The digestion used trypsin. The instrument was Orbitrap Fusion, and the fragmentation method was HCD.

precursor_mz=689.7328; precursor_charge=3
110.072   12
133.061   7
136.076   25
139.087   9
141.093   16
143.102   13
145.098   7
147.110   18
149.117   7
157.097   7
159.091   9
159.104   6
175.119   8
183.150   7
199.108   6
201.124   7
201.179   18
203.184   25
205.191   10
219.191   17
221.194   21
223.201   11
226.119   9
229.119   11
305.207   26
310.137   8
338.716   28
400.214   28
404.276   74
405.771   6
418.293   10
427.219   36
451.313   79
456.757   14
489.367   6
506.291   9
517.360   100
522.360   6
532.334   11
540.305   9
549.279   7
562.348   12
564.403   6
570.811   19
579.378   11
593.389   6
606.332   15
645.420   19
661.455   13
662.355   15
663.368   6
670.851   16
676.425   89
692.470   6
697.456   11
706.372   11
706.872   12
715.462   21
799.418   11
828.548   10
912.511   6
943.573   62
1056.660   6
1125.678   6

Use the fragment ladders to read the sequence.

From precursor m/z 689.7328 and charge 3+, the neutral mass comes to 2066.177 Da.

y-ion ladder, read starting at the C-terminus, from H2O plus a proton (19.018):
y1 451.313: +432.295 = K(+304.21)
y2 579.378: +128.065 = Q
y3 676.425: +97.047 = P
Subtract the last y ion from the whole peptide (MH+): 1390.76 = a gap that this step does not resolve

From the N-terminus, the b series, with one proton (1.007) as its origin:
b1 404.276: +403.269 = V with the terminal +304.21
b2 517.360: +113.084 = L/I
b4 715.462: +198.102 = perhaps P + T (order unknown)
b5 828.548: +113.086 = L/I
b6 943.573: +115.025 = D
b7 1056.660: +113.087 = L/I

The complement of y 676.425 lies 335.11 from b 1056.660: a gap that this step does not resolve

What the steps support is (+304.21)-VL<gap 198.102>LDL<gap 335.11>PQK(+304.21); they leave the rest open. Read L as L or I.

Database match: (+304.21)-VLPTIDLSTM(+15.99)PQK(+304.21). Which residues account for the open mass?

- PT: calculated 198.100, observed 198.102
- STM(+15.99): calculated 335.115, observed 335.11
Total: 2066.191 Da calculated, 2066.177 Da from the precursor.

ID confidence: 0.99
Annotation: 199.108 (internal-PT), 201.124 (internal-LS), 226.119 (internal-PQ), 229.119 (internal-ID), 338.716 (y3(2+)), 404.276 (b1), 427.219 (internal-PTID), 451.313 (y1), 489.367 (a2), 517.360 (b2), 562.348 (y2-17), 579.378 (y2), 676.425 (y3), 697.456 (b4-18), 715.462 (b4), 828.548 (b5), 943.573 (b6), 1056.660 (b7), 1125.678 (b8-18)